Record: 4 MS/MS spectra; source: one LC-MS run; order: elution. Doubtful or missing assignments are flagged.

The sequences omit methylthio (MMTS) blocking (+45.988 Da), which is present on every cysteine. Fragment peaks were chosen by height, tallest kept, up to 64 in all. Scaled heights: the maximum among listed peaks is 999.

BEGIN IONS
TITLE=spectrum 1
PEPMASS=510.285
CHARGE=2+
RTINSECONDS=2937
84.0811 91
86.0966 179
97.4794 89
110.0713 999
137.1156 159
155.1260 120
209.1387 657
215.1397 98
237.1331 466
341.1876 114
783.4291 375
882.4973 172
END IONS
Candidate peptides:
1. HVVRPTDVP 65%
Precursor neutral mass: 1018.555 Da
Annotated peaks:
y2: 215.1397
y7: 783.4291
y8: 882.4973
b2: 237.1331
a2: 209.1387
Imm-H: 110.0713

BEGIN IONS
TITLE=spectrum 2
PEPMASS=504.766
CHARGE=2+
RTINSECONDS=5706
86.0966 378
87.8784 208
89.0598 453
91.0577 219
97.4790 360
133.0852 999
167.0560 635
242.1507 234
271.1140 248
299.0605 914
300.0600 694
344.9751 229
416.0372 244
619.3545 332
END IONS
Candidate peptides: no peptide assigned
Precursor neutral mass: 1007.517 Da

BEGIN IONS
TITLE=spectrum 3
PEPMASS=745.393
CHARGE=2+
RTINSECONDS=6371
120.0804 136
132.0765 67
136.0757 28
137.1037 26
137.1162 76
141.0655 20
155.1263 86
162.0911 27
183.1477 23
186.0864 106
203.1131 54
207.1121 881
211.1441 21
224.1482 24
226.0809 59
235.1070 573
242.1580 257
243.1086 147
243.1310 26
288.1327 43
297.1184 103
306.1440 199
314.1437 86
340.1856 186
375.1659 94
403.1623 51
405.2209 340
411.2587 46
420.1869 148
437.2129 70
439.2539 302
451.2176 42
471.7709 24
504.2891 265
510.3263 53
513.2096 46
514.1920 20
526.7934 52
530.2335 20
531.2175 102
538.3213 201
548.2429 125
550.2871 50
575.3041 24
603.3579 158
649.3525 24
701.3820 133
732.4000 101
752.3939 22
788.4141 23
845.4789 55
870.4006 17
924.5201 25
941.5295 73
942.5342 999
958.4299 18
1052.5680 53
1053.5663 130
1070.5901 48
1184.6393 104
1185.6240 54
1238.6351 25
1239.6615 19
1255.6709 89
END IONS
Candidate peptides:
1. YLARVEPLQDER with an M+1 precursor 80%
Precursor neutral mass: 1488.771 Da (M+1 peak)
Annotated peaks:
b4: 504.2891
b5: 603.3579
b6: 732.4000
b8: 942.5342
b8^2: 471.7709
b9: 1070.5901
b10: 1185.6240
b8-18: 924.5201
b9-17: 1053.5663
b9-18^2: 526.7934
internal EPL: 340.1856
internal VEPL: 439.2539
Imm-Y: 136.0757

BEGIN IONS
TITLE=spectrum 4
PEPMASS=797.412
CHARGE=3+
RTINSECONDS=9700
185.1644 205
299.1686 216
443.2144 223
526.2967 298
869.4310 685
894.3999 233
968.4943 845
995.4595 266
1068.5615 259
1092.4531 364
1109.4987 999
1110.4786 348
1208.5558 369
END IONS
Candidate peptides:
1. VAQQVVDEVVLVNTDEICAAVK with an M+2 precursor 90%
Precursor neutral mass: 2389.214 Da (M+2 peak)
Annotated peaks:
y8: 894.3999
y9: 995.4595
y10: 1109.4987
y11: 1208.5558
b3: 299.1686
b5: 526.2967
b8: 869.4310
b9: 968.4943
y10-17: 1092.4531
internal VVDE: 443.2144

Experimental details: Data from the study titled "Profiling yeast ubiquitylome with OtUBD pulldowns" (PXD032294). Sample species: Saccharomyces cerevisiae. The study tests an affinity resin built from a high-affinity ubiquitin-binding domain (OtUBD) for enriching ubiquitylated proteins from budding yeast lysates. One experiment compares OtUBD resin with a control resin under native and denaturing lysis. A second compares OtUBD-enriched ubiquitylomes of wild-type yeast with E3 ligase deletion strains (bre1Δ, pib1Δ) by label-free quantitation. Sample conditions: material: whole cell lysate, affinity pulldown eluate; medium: YPD; time: mid-exponential phase. Protein digestion was performed with trypsin. Which instrument? Q Exactive.